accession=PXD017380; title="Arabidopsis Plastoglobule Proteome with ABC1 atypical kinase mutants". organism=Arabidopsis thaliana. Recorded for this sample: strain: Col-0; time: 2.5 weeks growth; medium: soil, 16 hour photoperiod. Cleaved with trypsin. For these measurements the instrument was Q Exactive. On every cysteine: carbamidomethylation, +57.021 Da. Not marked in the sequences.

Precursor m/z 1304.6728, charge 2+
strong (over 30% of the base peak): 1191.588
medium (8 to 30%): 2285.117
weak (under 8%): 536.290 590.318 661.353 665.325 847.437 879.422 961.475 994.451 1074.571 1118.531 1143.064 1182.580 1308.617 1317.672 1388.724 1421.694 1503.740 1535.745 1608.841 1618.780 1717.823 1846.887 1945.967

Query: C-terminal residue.
Lysine, K.

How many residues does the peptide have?
25 residues.

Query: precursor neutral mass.
Multiplying (m/z − 1.00728) by 2 gives a neutral mass of 2607.331 Da.

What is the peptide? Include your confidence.
1) LLPPGGQVEVDDAGSVINWASENLK - very strong, 99%

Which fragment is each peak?
590.32 y5, 661.35 y6, 847.44 y7, 961.48 y8, 1074.57 y9, 1317.67 y12, 1388.72 y13, 1503.74 y14, 1618.78 y15, 1846.89 y17, 1945.97 y18, 2285.12 y22, 1143.06 y22²⁺, 1191.59 y23²⁺, 1182.58 y23-H2O²⁺

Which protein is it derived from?
Chlorophyllase-1 (CLH1, O22527), residues 94 to 118 (other genes whose proteins hold it: 1).

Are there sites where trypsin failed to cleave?
Count: 0.